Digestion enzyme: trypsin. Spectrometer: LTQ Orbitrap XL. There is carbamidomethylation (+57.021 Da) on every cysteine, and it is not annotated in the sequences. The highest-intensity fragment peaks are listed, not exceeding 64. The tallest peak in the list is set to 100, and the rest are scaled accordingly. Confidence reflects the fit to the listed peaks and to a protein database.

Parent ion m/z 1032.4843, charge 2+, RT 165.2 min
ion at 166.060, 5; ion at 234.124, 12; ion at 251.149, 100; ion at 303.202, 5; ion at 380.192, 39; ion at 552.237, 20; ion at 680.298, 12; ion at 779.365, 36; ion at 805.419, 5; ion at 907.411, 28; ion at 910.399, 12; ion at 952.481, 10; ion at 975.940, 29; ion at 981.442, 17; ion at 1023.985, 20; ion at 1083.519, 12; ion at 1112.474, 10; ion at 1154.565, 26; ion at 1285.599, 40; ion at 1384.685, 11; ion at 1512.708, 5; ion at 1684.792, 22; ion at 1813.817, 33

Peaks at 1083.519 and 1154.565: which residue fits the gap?
Gap of 71.046 observed, consistent with residue mass 71.037 for alanine (A).

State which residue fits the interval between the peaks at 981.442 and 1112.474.
A gap of 131.032 fits methionine (M), residue mass 131.040.

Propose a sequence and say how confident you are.
1. LHEGDQVMAMFKENMGVK (confidence 0.99)

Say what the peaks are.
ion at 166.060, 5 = ?; ion at 234.124, 12 = ?; ion at 251.149, 100 = b2+; ion at 303.202, 5 = y3+; ion at 380.192, 39 = b3+; ion at 552.237, 20 = b5+; ion at 680.298, 12 = b6+; ion at 779.365, 36 = b7+; ion at 805.419, 5 = y7+; ion at 907.411, 28 = y16++; ion at 910.399, 12 = b8+; ion at 952.481, 10 = y8+; ion at 975.940, 29 = y17++; ion at 981.442, 17 = b9+; ion at 1023.985, 20 = p-NH3++; ion at 1083.519, 12 = y9+; ion at 1112.474, 10 = b10+; ion at 1154.565, 26 = y10+; ion at 1285.599, 40 = y11+; ion at 1384.685, 11 = y12+; ion at 1512.708, 5 = y13+; ion at 1684.792, 22 = y15+; ion at 1813.817, 33 = y16+

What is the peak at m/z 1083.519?
m/z 1083.519 is labelled y9+, which refers to the last 9 residues (MFKENMGVK), charge 1+.

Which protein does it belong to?
GMP synthase [glutamine-hydrolyzing] (guaA, Q88P21), residues 267 to 284.

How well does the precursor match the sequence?
Against the calculated m/z of 1032.4892, the error is -4.7 ppm.

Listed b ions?
b2, b3, b5, b6, b7, b8, b9 and b10.